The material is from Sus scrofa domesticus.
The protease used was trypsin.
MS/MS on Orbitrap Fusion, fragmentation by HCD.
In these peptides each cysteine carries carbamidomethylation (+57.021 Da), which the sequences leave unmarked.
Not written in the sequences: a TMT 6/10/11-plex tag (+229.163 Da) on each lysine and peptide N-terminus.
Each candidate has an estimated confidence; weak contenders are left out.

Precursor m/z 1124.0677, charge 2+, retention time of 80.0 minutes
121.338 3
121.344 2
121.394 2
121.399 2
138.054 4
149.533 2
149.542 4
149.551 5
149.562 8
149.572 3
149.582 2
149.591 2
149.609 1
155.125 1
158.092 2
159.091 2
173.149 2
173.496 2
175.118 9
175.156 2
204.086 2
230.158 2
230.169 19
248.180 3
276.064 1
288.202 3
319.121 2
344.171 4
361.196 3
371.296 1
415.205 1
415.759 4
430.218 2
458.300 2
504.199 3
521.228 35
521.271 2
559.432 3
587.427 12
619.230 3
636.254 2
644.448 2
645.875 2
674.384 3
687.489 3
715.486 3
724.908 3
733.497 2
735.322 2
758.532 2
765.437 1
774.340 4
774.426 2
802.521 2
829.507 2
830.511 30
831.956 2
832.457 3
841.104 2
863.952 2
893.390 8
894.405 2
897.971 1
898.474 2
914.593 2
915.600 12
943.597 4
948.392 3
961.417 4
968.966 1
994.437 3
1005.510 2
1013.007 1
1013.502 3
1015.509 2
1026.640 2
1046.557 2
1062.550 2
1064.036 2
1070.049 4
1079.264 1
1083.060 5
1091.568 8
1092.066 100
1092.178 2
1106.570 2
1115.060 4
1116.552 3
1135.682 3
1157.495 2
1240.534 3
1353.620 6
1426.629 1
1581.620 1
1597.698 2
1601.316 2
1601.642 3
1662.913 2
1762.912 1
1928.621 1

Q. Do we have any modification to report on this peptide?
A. Yes. The peptide carries the following: oxidation on M6.

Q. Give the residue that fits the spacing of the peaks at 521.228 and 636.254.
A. The spacing comes out at 115.026. That corresponds to aspartate (D), residue mass 115.027.

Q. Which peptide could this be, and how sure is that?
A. KGADIM[Oxidation]YTGTVDCWR
Assignment confidence: 0.99
Not ruled out: none

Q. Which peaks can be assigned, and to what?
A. 158.092 = y1-NH3, 159.091 = W immonium, 175.118 = y1, 230.169 = whole tag, 344.171 = y2-NH3, 361.196 = y2, 504.199 = y3-NH3, 521.228 = y3, 559.432 = a1, 587.427 = b1, 619.230 = y4-NH3, 636.254 = y4, 644.448 = b2, 687.489 = a3, 715.486 = b3, 735.322 = y5, 802.521 = a4, 830.511 = b4, 863.952 = b12²⁺, 893.390 = y7, 915.600 = a5, 943.597 = b5, 994.437 = y8, 1092.066 = precursor-CH4SO²⁺, 1115.060 = precursor-H2O²⁺, 1157.495 = y9, 1240.534 = y10-CH4SO, 1353.620 = y11-CH4SO, 1662.913 = b12-CH4SO

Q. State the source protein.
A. ADP/ATP translocase (SLC25A4, A0A4X1VRN7), residues 245 to 259.

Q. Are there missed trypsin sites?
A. Missed after K1; count 1.

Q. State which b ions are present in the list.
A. b1, b2, b3, b4, b5 and b12.

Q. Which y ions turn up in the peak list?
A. y1, y2, y3, y4, y5, y7, y8 and y9.